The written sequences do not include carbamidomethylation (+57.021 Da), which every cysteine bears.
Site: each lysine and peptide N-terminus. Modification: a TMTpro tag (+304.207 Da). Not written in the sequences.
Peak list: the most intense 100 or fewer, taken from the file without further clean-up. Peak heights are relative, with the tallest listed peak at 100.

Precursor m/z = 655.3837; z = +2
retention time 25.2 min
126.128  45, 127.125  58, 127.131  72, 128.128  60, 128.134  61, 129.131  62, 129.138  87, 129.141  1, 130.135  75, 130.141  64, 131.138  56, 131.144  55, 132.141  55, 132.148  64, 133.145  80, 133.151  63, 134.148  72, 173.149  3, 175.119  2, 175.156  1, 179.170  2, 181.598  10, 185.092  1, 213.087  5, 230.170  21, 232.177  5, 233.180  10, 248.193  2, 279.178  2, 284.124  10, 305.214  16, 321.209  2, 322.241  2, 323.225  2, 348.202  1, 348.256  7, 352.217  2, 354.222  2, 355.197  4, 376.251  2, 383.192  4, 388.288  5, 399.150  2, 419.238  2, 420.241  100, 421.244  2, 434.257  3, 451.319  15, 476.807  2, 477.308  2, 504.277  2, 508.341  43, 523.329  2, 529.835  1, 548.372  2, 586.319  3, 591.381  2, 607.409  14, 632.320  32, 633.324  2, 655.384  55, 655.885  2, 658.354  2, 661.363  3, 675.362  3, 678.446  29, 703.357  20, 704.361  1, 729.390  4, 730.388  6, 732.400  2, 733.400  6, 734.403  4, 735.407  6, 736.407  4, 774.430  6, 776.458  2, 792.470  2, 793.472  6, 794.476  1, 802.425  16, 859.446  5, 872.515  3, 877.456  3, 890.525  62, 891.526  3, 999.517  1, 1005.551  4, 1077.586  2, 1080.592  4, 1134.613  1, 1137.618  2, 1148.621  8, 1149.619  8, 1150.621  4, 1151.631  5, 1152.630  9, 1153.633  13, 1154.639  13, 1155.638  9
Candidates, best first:
1. DPDAVGK (near certain, 99%)
Modified residues: only the fixed ones
Chemical formula: C45[13C]14H98N10[15N]4O18
Theoretical neutral mass: 1308.7535 Da
Backbone bonds with an ion: 6 of 6
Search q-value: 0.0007
Protein match: NADH dehydrogenase [ubiquinone] 1 alpha subcomplex subunit 9, mitochondrial (Ndufa9, Q9DC69)
Residues: 255-261
Observed mass: 1308.753 Da
Explained peaks: 451.319 y1; 508.341 y2; 607.409 y3; 678.446 y4; 793.472 y5; 890.525 y6; 420.241 b1; 632.320 b3; 703.357 b4; 802.425 b5; 859.446 b6; 872.515 y6-H2O; 675.362 a4; 774.430 a5; 655.384 prec^2; 185.092 internal-PD-CO; 213.087 internal-PD; 284.124 internal-PDA; 383.192 internal-PDAV; 305.214 whole tag; 126.128 tag reporter; 127.125 tag reporter; 127.131 tag reporter; 128.128 tag reporter; 128.134 tag reporter; 129.131 tag reporter; 129.138 tag reporter; 129.141 tag reporter; 130.135 tag reporter; 130.141 tag reporter; 131.138 tag reporter; 131.144 tag reporter; 132.141 tag reporter; 132.148 tag reporter; 133.145 tag reporter; 133.151 tag reporter; 134.148 tag reporter; 421.244 b1 13C; 633.324 b3 13C; 655.885 prec^2 13C; 704.361 b4 13C; 794.476 y5 13C; 891.526 y6 13C

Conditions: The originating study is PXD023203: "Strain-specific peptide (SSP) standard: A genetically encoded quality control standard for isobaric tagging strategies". Species of origin: Mus musculus. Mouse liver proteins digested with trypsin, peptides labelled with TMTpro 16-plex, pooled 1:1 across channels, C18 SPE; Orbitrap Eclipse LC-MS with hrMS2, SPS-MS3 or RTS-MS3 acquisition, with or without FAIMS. Sample conditions: material: liver; mixed channels: liver from 8 mouse strains (129S1/SvImJ, A/J, C57BL/6J, CAST/EiJ, NOD/ShiLtJ, NZO/HlLtJ, PWK/PhJ, WSB/EiJ). Protease for the digest: trypsin. Fragmentation: HCD; instrument: Orbitrap Eclipse.